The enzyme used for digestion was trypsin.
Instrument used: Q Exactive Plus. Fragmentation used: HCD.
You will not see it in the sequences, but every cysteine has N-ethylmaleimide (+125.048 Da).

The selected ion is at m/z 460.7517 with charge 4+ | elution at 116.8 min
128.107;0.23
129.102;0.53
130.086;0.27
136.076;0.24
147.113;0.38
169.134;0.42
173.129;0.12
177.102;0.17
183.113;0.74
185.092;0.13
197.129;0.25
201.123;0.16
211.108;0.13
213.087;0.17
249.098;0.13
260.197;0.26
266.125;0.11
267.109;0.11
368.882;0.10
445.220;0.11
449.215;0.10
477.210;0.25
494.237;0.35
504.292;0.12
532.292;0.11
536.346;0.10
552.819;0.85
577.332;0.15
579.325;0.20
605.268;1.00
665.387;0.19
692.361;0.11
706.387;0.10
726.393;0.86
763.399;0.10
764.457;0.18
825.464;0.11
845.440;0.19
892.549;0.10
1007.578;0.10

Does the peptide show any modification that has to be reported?
The answer is no.

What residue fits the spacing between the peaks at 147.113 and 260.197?
It works out to 113.084, which fits leucine or isoleucine (L/I) (residue mass 113.084).

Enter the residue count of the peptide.
It contains 15 residues.

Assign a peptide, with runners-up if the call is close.
EVEHQLPDKVEYIIK (almost certain, 99%)

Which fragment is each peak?
129.102 (y1-H2O); 130.086 (y1-NH3); 136.076 (Y immonium); 147.113 (y1); 185.092 (internal PD-CO); 201.123 (a2); 211.108 (b2-H2O); 213.087 (internal PD); 249.098 (internal EH-H2O); 260.197 (y2); 266.125 (internal HQ); 267.109 (internal EH); 368.882 (y9^3); 477.210 (b4-H2O); 494.237 (internal VEHQ); 504.292 (y8^2); 536.346 (y4); 552.819 (y9^2); 605.268 (b5-H2O); 665.387 (y5); 764.457 (y6); 892.549 (y7); 1007.578 (y8)

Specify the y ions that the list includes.
y1, y2, y4, y5, y6, y7, y8 and y9.